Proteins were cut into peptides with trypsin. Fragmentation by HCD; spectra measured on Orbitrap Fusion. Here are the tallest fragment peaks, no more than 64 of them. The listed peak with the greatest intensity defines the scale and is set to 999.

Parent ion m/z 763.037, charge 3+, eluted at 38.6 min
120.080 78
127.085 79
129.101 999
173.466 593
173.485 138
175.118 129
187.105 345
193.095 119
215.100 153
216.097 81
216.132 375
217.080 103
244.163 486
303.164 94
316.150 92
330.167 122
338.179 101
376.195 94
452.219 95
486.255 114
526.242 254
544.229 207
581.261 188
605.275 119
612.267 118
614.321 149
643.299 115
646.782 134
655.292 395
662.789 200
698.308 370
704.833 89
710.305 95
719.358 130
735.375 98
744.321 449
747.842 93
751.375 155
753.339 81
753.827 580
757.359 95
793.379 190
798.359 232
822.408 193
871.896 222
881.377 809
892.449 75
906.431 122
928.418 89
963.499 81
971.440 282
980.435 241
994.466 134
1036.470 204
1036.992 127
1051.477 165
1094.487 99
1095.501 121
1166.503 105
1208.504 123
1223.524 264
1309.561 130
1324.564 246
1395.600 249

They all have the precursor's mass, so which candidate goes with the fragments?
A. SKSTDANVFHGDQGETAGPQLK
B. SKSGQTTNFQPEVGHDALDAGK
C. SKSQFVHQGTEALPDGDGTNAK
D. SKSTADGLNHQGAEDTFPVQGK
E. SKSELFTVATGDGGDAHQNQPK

E, that is, SKSELFTVATGDGGDAHQNQPK.

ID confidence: 0.99
Peak identities:
- imm(F), 120.080
- y1-18, 129.101
- b2, 216.132
- y2, 244.163
- b3, 303.164
- y6(2+), 376.195
- y4, 486.255
- y10(2+), 526.242
- y12(2+), 612.267
- y5, 614.321
- y13(2+), 662.789
- y14(2+), 698.308
- y15(2+), 747.842
- y6, 751.375
- precursor-17(3+), 757.359
- y16(2+), 798.359
- y7, 822.408
- y17(2+), 871.896
- b9, 963.499
- y9, 994.466
- y20(2+), 1036.470
- y10, 1051.477
- y11, 1166.503
- y12, 1223.524
- y13, 1324.564
- y14, 1395.600